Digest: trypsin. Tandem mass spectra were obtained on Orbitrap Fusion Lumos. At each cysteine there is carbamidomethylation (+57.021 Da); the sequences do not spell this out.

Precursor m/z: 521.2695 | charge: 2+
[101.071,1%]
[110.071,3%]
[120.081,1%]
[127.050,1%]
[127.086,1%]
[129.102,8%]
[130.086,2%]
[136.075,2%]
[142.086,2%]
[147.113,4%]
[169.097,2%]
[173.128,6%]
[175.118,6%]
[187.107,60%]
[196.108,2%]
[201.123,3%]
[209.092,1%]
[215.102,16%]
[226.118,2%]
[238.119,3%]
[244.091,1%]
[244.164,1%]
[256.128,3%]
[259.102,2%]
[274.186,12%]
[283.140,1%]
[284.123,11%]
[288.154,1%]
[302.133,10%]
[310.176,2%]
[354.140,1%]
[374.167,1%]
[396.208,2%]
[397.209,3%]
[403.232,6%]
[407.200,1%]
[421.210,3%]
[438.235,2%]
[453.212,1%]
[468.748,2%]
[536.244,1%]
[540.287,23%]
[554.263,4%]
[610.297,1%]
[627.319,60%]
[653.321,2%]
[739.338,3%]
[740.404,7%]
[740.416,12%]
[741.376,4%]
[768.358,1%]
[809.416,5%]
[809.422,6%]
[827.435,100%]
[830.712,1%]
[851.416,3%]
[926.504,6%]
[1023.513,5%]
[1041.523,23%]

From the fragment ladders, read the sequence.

The neutral mass is 1040.524 Da for the 2+ precursor at m/z 521.2695.

y ladder from the C-terminus, baseline water + proton = 19.018:
y1 175.118: +156.100 = R
y2 274.186: +99.068 = V
y3 403.232: +129.046 = E
y4 540.287: +137.055 = H
y5 627.319: +87.032 = S
y6 740.404: +113.085 = L/I
y7 827.435: +87.031 = S
y8 926.504: +99.069 = V
Final y -> MH+: 115.03 = D

Reading from the N-terminal end, the b series starts at a proton (1.007):
b2 215.102: +214.095 = a gap that may be D + V (this step gives no order)
b3 302.133: +87.031 = S
b ion 768.358: +466.225 = a gap (residues unknown)
Step from the final b ion to the whole peptide (MH+ - H2O): 255.16 = a gap that may be R + V (this step gives no order)

The peptide DVSLSHEVR is the match, with a theoretical mass of 1040.525 Da. These steps cannot tell L from I.

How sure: 99%
Ions assigned:
y1	175.118
y2	274.186
y3	403.232
y4	540.287
y5	627.319
y6	740.404
y7	827.435
y8	926.504
b2	215.102
b3	302.133
b7	768.358
y5-NH3	610.297
y7-H2O	809.422
b3-H2O	284.123
b4-H2O	397.209
a2	187.107
precursor	1041.523
SL-CO internal	173.128
SL internal	201.123
SLS internal	288.154
SHE internal	354.140
imm. H	110.071